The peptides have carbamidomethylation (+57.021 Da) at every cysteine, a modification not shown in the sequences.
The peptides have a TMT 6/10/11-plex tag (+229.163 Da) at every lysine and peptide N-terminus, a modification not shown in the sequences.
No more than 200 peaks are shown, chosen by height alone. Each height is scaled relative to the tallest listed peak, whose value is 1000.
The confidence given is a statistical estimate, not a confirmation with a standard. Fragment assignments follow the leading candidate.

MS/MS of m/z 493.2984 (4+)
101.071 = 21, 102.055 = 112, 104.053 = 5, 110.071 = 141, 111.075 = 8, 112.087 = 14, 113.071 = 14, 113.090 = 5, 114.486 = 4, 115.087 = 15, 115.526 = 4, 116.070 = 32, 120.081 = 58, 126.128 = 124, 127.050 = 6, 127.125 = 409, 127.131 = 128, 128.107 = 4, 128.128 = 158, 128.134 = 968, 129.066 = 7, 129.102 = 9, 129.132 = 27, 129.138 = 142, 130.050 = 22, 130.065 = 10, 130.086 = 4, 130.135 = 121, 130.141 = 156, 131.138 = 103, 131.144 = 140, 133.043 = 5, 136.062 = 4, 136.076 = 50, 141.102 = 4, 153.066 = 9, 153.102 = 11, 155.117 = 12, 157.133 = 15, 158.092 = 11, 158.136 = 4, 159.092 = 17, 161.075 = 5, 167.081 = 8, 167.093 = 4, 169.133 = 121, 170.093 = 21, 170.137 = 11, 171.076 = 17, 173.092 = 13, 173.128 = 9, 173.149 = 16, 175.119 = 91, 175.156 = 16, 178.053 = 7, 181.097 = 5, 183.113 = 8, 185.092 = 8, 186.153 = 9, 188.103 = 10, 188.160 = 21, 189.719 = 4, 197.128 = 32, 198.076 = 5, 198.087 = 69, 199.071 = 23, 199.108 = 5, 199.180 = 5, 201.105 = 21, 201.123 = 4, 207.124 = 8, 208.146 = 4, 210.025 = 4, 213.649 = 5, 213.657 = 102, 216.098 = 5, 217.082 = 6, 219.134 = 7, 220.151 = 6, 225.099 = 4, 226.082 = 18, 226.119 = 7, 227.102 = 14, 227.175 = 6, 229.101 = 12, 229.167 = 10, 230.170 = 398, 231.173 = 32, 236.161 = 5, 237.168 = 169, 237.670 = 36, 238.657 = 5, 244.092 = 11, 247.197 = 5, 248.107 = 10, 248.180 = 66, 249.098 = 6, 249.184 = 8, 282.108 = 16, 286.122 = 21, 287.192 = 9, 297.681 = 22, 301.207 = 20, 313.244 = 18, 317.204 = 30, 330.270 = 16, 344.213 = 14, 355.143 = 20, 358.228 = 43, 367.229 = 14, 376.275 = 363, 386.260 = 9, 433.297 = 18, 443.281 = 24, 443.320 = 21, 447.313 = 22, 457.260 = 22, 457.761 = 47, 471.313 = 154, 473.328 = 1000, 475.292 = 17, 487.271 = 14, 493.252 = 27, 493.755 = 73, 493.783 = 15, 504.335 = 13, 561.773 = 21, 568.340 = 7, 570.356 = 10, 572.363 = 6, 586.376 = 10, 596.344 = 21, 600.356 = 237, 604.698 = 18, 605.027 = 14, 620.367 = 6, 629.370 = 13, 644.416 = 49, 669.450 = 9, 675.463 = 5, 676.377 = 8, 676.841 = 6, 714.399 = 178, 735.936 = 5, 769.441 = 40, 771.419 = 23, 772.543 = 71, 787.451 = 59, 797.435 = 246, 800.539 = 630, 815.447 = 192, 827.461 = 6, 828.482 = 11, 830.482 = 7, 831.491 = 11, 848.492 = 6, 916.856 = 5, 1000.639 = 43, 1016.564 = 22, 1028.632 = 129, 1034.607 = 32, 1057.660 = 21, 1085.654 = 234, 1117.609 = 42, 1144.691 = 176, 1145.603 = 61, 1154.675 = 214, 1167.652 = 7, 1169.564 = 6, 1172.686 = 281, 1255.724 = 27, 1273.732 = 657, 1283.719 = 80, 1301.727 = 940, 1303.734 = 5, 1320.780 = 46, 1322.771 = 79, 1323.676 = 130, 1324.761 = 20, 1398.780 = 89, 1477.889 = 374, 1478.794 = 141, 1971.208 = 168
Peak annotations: imm(E) 102.055, imm(M) 104.053, reporter 126.128, reporter 127.125, reporter 127.131, reporter 128.128, reporter 128.134, reporter 129.132, reporter 129.138, reporter 130.135, reporter 130.141, reporter 131.138, reporter 131.144, internal-PV-28 169.133, internal-PV-28 iso1 170.137, internal-PV 197.128, internal-SE-18 199.071, internal-EP-28 199.108, internal-PM-28 201.105, internal-SE 217.082, internal-EP 227.102, internal-PM 229.101, tag ion 230.170, tag ion iso1 231.173, y2^2+ 237.168, y2^2+ iso1 237.670, internal-PMG 286.122, b1 287.192, b2 344.213, y1 376.275, b3 443.281, y2 473.328, y4 669.450, a4 772.543, b4 800.539, a6 1000.639, b6 1028.632, a7 1057.660, b7 1085.654, a8 1144.691, b8-18 1154.675, b8 1172.686, a9 1273.732, b9-18 1283.719, b9 1301.727, b10 1398.780
Putative peptide: GGVKPMGSEPVPK (near certain, 99%)
Calculated monoisotopic mass: 1969.1639 Da | Backbone bonds with an ion: 11 of 12 | Protein: Electrogenic aspartate/glutamate antiporter SLC25A13, mitochondrial (SLC25A13, Q9UJS0) | Taxon: Homo sapiens | Specificity: one end was not made by the enzyme | Order not shown by the fragments: P5-M6

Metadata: Species: Homo sapiens. Experimental condition: material: esophageal biopsy; multiplexed: Barrett's esophagus, paired adjacent normal and non-Barrett's control biopsies. Enzyme: trypsin. The instrument in this experiment was Q Exactive HF-X. The software merged each recognised isotope cluster into one peak at charge 1.